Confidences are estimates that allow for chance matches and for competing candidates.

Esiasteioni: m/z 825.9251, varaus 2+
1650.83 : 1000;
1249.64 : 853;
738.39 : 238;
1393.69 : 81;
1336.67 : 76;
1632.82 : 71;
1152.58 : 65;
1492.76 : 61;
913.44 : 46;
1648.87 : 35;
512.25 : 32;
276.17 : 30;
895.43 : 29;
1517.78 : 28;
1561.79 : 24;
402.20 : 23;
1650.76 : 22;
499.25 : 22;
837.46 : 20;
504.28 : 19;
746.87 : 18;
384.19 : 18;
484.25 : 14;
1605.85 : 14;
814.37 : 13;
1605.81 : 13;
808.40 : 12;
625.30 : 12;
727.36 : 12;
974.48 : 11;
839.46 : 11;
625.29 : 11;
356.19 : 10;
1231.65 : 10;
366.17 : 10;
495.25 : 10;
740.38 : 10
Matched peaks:
276.17  y2
366.17  int. HLD
384.19  b5-18
402.20  b5
499.25  b6
504.28  y4
738.39  y6
746.87  y14^2
814.37  b9
837.46  y7
895.43  b10-18
913.44  b10
1152.58  y10
1249.64  y11
1336.67  y12
1393.69  y13
1492.76  y14
1561.79  y15-18
1650.83  precursor
Top hit: ASVGSPPMSVPHLDTR
ID confidence: almost certain, 99%
Alternatives: none in contention
Modified residues: none
Formula: C70H115N21O23S
Error: +9.8 ppm
Stretches of unproven order: A1-S2, P7-S9, P11-H12, L13-D14, T15-R16

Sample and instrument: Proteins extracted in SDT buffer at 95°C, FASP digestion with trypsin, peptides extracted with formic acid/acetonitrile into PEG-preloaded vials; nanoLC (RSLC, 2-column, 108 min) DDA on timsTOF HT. Digested with trypsin. Note that the instrument was timsTOF HT.